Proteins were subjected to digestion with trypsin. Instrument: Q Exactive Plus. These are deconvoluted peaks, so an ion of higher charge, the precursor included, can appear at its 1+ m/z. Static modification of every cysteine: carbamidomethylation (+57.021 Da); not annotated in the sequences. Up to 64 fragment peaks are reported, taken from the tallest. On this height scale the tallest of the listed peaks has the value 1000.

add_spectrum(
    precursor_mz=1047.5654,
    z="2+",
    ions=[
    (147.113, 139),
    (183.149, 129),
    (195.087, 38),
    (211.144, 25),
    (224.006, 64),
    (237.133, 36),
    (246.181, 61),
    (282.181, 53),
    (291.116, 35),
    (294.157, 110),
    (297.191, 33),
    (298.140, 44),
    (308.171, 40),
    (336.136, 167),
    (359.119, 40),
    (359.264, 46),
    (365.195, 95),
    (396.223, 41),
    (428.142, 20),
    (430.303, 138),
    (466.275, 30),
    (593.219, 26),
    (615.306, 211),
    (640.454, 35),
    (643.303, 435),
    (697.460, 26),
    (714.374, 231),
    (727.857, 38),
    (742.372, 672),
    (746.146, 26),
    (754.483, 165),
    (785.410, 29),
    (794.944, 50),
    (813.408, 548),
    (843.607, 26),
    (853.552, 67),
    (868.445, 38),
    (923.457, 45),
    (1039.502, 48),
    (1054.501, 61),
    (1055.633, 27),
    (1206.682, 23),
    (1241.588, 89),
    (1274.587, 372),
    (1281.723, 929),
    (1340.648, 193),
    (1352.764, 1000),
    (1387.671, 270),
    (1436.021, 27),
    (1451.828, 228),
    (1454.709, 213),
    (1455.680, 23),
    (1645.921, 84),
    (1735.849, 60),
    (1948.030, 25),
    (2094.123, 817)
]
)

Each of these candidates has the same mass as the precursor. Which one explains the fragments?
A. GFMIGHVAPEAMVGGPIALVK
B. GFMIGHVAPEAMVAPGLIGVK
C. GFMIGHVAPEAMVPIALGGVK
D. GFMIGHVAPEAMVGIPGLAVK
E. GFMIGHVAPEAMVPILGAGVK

Candidate A: GFMIGHVAPEAMVGGPIALVK. The counts of b and y ions that match are 25 for A, 18 for B, 18 for C, 20 for D and 18 for E.

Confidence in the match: 0.99
Interpreted peaks: 147.113 is y1, 183.149 is int PI-CO, 195.087 is int GH, 211.144 is int PI, 237.133 is int HV, 246.181 is y2, 282.181 is int PIA, 294.157 is int GHV, 298.140 is int APE, 308.171 is int IGH, 336.136 is b3, 359.264 is y3, 365.195 is int GHVA, 430.303 is y4, 615.306 is a6, 643.303 is b6, 697.460 is y7, 714.374 is a7, 727.857 is b15^2, 742.372 is b7, 754.483 is y8, 785.410 is a8, 794.944 is y16^2, 813.408 is b8, 853.552 is y9, 868.445 is b18^2, 1039.502 is b10, 1055.633 is y11, 1241.588 is b12, 1281.723 is y13, 1340.648 is b13, 1352.764 is y14, 1451.828 is y15, 1454.709 is b15, 1645.921 is y17, 1735.849 is b18, 1948.030 is b20, 2094.123 is precursor